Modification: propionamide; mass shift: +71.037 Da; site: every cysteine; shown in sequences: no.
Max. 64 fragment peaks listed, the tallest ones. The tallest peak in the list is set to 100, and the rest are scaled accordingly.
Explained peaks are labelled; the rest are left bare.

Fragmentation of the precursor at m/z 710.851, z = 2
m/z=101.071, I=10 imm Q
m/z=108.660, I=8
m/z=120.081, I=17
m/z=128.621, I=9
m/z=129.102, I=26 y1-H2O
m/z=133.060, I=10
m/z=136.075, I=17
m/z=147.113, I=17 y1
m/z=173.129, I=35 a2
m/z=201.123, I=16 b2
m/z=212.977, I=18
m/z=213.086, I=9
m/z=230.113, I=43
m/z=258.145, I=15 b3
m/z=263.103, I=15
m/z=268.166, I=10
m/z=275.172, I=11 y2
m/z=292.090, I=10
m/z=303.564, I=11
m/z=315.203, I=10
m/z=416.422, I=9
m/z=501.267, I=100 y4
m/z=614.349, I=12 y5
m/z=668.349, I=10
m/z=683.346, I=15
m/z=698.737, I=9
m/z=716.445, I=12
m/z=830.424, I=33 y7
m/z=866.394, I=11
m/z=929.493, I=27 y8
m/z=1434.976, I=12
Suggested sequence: SLGSM[+15.9949]VSEIPEQK 99%
Theoretical neutral mass: 1419.6915 Da
Intensity explained: 53%
Bonds covered: 8 of 12
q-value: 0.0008
Measured neutral mass: 1419.687 Da

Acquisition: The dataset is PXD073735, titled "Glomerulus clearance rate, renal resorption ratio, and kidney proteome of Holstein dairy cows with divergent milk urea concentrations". The biological source of the sample is Bos taurus. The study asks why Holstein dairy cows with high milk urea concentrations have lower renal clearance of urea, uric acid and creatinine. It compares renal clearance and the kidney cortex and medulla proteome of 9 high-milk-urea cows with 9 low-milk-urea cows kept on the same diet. The sample: strain: German Holstein; material: kidney cortex and medulla; medium: total mixed ration, 15% crude protein. The protease used was trypsin. The instrument was Q Exactive HF.